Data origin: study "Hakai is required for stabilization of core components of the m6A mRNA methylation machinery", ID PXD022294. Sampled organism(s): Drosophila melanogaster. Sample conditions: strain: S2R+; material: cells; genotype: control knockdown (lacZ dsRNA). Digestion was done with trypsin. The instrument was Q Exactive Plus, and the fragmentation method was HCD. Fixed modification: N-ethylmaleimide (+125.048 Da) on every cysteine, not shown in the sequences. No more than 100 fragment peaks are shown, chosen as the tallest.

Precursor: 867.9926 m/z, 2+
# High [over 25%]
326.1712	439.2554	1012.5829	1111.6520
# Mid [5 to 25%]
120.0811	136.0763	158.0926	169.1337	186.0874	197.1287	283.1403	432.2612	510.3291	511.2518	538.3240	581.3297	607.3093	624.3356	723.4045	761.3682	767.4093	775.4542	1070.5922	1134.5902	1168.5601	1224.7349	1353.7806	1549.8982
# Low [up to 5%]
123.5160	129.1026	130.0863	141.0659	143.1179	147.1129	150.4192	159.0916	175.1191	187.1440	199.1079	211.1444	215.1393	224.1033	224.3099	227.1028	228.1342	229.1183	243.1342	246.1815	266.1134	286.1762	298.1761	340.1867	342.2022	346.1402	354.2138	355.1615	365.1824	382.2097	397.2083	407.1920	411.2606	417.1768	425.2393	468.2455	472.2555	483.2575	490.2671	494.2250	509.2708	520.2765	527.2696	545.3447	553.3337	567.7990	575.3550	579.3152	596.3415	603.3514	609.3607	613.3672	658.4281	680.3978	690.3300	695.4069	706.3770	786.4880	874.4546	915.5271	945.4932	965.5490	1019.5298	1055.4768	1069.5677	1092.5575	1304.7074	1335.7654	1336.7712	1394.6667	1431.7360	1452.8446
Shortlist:
* NAPVELVPEQLLWVK - confident
PTMs: none
Chemical formula: C82H131N19O22
Theoretical neutral mass: 1733.9716 Da
Backbone bonds with an ion: 13 of 14
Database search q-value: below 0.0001
Species: Drosophila melanogaster
Identified fragments: y1 at 147.1129 | y2 at 246.1815 | y3 at 432.2612 | y4 at 545.3447 | y5 at 658.4281 | y6 at 786.4880 | y7 at 915.5271 | y8 at 1012.5829 | y9 at 1111.6520 | y10 at 1224.7349 | y11 at 1353.7806 | y12 at 1452.8446 | y13 at 1549.8982 | y13^2 at 775.4542 | b2 at 186.0874 | b3 at 283.1403 | b4 at 382.2097 | b5 at 511.2518 | b6 at 624.3356 | b7 at 723.4045 | y1-H2O at 129.1026 | y1-NH3 at 130.0863 | y11-H2O at 1335.7654 | b3-NH3 at 266.1134 | b4-NH3 at 365.1824 | b5-NH3 at 494.2250 | b6-NH3 at 607.3093 | b7-NH3 at 706.3770 | a2 at 158.0926 | a4 at 354.2138 | a5 at 483.2575 | a6 at 596.3415 | a7 at 695.4069 | internal PV-CO at 169.1337 | internal PV at 197.1287 | internal PE-CO at 199.1079 | internal EL-CO at 215.1393 | internal PE at 227.1028 | internal VE at 229.1183 | internal EL at 243.1342 | internal PVE at 326.1712 | internal VEL at 342.2022 | internal PEQ at 355.1615 | internal APVE at 397.2083 | internal PVEL at 439.2554 | internal PEQL at 468.2455 | internal PVELV at 538.3240 | internal PEQLL at 581.3297 | internal PEQLLW at 767.4093 | imm. W at 159.0916 | y11-H2O M+1 at 1336.7712